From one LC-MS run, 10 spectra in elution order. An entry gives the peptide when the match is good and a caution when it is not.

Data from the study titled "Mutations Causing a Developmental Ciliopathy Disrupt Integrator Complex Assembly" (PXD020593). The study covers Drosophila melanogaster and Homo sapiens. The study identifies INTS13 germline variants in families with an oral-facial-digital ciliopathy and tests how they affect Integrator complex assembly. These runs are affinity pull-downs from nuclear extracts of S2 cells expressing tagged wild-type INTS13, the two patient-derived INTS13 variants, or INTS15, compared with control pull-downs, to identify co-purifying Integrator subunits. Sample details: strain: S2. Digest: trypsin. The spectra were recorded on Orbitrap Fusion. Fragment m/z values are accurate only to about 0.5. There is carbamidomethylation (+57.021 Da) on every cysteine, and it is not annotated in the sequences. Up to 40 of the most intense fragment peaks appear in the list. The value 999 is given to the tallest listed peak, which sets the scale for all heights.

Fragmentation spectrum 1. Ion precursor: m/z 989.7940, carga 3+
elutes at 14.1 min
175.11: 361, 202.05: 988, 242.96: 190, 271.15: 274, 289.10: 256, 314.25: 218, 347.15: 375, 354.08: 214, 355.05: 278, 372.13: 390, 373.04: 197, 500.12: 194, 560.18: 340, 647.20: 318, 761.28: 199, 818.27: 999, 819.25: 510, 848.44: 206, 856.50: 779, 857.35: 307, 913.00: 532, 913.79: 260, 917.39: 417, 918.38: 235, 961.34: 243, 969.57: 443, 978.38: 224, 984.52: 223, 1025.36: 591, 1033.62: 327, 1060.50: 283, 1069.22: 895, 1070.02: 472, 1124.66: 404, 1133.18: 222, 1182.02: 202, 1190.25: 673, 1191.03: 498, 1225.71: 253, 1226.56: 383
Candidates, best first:
* SNSTQANQAQLLHNGGGGSGGNVGNSGGVGDR, probability 99%
Precursor neutral mass: 2966.360 Da
Peaks accounted for: 175.11 y1; 347.15 y3; 560.18 y6; 647.20 y7; 761.28 y8; 818.27 y9; 917.39 y10; 856.50 y20++; 913.00 y21++; 969.57 y22++; 1033.62 y23++; 1069.22 y24++; 1133.18 y25++; 1190.25 y26++; 1225.71 y27++; 202.05 b2; 289.10 b3; 271.15 b3-H2O; 372.13 b4-H2O; 500.12 b5-H2O; 1060.50 y24-NH3++ or y24-H2O++; 819.25 y9 M+1; 918.38 y10 M+1

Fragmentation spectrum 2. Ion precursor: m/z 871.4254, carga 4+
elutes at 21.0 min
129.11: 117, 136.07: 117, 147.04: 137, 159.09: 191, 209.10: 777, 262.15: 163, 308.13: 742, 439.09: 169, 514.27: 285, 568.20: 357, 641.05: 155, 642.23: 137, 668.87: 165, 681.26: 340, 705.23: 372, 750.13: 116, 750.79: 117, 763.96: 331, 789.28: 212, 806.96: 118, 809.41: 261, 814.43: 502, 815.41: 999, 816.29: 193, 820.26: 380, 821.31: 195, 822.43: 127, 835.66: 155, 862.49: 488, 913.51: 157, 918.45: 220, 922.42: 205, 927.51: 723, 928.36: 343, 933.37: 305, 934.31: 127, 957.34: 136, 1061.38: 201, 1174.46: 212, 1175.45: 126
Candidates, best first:
* AHRPHGQPQQQAYQLLPPGDCNAEFQPLER, probability 90%
Precursor neutral mass: 3481.672 Da
Peaks accounted for: 514.27 y4; 789.28 y6; 918.45 y7; 815.41 y14++; 209.10 b2; 668.87 b12++; 750.79 b13++; 814.43 b14++; 927.51 b16++; 136.07 immonium Y

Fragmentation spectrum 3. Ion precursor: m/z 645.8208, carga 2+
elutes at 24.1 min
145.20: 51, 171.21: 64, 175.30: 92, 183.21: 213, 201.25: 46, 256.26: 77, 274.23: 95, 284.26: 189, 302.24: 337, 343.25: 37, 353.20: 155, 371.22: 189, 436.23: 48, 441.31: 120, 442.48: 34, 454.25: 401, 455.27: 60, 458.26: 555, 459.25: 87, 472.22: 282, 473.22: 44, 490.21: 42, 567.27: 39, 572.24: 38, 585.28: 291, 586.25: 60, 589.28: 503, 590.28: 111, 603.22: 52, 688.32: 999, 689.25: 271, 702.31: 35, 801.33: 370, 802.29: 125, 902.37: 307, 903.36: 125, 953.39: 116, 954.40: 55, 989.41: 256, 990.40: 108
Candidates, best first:
* [+42.0106]-SATSTIVMPGER, probability 99%
Precursor neutral mass: 1289.627 Da
Peaks accounted for: 175.30 y1; 458.26 y4; 589.28 y5; 688.32 y6; 801.33 y7; 902.37 y8; 989.41 y9; 201.25 b2; 302.24 b3; 490.21 b5; 603.22 b6; 702.31 b7; 343.25 y3-H2O; 441.31 y4-NH3; 183.21 b2-H2O; 284.26 b3-H2O; 371.22 b4-H2O; 472.22 b5-H2O; 585.28 b6-H2O; 274.23 a3; 442.48 y4-NH3 M+1; 459.25 y4 M+1; 473.22 b5-H2O M+1; 586.25 b6-H2O M+1; 590.28 y5 M+1; 689.25 y6 M+1; 802.29 y7 M+1; 903.36 y8 M+1; 990.40 y9 M+1

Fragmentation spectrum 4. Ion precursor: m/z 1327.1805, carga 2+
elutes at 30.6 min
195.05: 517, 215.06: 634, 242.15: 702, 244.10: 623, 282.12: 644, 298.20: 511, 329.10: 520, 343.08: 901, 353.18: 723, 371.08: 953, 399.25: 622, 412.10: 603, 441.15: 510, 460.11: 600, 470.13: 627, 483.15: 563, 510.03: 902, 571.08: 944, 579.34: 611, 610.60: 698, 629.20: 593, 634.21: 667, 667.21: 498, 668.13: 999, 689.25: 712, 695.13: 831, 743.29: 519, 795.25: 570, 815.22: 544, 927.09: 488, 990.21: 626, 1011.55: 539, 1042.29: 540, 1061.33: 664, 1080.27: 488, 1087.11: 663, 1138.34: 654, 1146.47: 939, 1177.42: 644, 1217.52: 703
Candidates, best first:
* QLEVTPVTPIVMAQPSQEMEQAVK, probability 85%
* anything else, probability 15%
Precursor neutral mass: 2652.346 Da
Peaks accounted for: 1146.47 y10; 242.15 b2; 371.08 b3; 470.13 b4; 571.08 b5; 668.13 b6; 1177.42 b11; 343.08 a3

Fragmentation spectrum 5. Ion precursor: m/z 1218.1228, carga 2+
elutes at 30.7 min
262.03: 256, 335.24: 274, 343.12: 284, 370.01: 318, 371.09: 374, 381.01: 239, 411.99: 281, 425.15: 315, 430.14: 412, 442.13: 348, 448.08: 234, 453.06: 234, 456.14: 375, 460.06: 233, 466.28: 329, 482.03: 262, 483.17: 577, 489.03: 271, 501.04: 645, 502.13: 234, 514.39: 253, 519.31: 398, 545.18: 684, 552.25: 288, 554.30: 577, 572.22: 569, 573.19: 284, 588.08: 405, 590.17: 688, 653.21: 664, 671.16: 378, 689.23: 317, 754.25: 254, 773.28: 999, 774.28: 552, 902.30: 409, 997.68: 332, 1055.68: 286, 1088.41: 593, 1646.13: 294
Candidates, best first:
* TTSSAAAVTPTVFIADEPMPLTSK, probability 90%
Precursor neutral mass: 2434.231 Da
Peaks accounted for: 335.24 y3; 545.18 y5; 773.28 y7; 902.30 y8; 1088.41 y10; 519.31 b6; 590.17 b7; 689.23 b8; 501.04 b6-H2O; 572.22 b7-H2O; 671.16 b8-H2O; 262.03 a3; 430.14 b5-H2O or y4-H2O; 448.08 b5 or y4; 502.13 b6-H2O M+1; 573.19 b7-H2O M+1; 774.28 y7 M+1

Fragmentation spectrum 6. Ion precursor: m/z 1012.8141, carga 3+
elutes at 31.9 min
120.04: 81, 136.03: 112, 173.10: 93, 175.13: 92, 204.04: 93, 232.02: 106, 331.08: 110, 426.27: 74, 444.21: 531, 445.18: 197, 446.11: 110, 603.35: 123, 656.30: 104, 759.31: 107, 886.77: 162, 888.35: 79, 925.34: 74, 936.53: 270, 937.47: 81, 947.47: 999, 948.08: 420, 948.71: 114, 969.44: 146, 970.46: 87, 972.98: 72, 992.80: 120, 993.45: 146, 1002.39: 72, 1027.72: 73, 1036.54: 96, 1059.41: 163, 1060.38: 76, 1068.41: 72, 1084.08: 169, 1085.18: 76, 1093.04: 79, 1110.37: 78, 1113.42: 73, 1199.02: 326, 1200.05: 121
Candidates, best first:
* TVPSASVDWSPSLAIYGDMGNENAQSLAR, probability 60%
* anything else, probability 40%
Precursor neutral mass: 3035.420 Da
Peaks accounted for: 175.13 y1; 759.31 y7; 888.35 y8; 1002.39 y9; 1059.41 y10; 925.34 b9-H2O; 173.10 a2; 136.03 immonium Y; 1060.38 y10 M+1

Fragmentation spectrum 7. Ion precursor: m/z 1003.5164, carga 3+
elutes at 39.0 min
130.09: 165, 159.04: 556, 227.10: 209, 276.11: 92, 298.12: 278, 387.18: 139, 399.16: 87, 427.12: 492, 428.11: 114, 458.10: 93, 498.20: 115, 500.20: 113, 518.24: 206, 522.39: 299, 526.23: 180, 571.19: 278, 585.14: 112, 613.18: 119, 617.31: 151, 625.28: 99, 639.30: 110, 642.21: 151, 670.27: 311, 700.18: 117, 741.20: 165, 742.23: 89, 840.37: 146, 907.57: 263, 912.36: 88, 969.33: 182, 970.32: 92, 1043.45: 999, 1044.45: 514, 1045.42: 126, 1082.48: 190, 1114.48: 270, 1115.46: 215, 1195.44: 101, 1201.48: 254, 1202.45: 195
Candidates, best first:
* AVDGDLVAVELLPEAEWSAPSEIVLEEK, probability 99%
Precursor neutral mass: 3007.527 Da
Peaks accounted for: 276.11 y2; 518.24 y4; 617.31 y5; 1043.45 y9; 522.39 y9++; 1114.48 y10; 1201.48 y11; 907.57 y16++; 458.10 b5; 571.19 b6; 670.27 b7; 741.20 b8; 840.37 b9; 969.33 b10; 1082.48 b11; 1195.44 b12; 387.18 y3-H2O; 500.20 y4-H2O; 159.04 immonium W; 742.23 b8 M+1; 970.32 b10 M+1; 1044.45 y9 M+1; 1115.46 y10 M+1; 1202.45 y11 M+1

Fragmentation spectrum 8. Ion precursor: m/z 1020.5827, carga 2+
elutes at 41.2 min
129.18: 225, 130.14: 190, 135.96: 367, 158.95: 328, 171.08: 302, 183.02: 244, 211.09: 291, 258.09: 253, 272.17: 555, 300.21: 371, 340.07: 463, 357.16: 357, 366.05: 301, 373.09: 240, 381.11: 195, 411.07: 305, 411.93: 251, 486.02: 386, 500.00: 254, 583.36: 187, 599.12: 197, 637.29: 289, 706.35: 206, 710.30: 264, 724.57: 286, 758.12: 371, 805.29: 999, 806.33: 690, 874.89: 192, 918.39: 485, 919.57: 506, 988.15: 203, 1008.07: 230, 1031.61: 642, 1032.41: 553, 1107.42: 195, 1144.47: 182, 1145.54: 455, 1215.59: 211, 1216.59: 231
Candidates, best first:
* WLGEPIEAIIIPSSLFVR, probability 99%
Precursor neutral mass: 2039.151 Da
Peaks accounted for: 805.29 y7; 918.39 y8; 1031.61 y9; 1144.47 y10; 1215.59 y11; 300.21 b2; 357.16 b3; 486.02 b4; 583.36 b5; 272.17 a2

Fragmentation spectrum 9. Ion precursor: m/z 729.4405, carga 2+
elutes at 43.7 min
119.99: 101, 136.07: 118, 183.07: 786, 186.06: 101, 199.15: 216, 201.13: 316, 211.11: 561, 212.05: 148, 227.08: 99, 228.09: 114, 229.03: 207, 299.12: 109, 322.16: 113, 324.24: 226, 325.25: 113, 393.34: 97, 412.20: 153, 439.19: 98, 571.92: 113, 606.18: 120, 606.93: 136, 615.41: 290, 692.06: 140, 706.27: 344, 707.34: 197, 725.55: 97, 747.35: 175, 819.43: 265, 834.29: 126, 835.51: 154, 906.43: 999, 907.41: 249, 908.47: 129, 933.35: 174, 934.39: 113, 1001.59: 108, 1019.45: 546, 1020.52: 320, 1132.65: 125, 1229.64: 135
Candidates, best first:
* DIPLLSLGTILFR, probability 99%
Precursor neutral mass: 1456.866 Da
Peaks accounted for: 322.16 y2; 706.27 y6; 819.43 y7; 906.43 y8; 1019.45 y9; 1132.65 y10; 1229.64 y11; 615.41 y11++; 229.03 b2; 439.19 b4; 1001.59 y9-H2O; 211.11 b2-H2O; 201.13 a2; 119.99 immonium F; 707.34 y6 M+1; 907.41 y8 M+1; 1020.52 y9 M+1

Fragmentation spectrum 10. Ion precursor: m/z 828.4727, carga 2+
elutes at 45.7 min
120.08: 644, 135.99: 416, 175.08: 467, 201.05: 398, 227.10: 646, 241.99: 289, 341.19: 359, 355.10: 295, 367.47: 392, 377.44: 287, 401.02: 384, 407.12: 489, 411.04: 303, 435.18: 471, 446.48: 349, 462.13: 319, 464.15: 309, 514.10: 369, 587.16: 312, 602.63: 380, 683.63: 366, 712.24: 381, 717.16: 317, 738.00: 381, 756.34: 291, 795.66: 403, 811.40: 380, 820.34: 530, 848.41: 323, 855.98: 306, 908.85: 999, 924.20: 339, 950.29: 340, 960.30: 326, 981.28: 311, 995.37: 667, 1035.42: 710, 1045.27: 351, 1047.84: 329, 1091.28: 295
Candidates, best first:
* [-17.0265]-QPLILIFDSLAVTSR, probability 75%
* TLKGHRDSVAGLVFR, probability 5%
* anything else, probability 20%
Precursor neutral mass: 1654.931 Da
Peaks accounted for for the first candidate: 175.08 y1; 462.13 y4; 367.47 y7++; 848.41 y8; 995.37 y9; 435.18 b4; 120.08 immonium F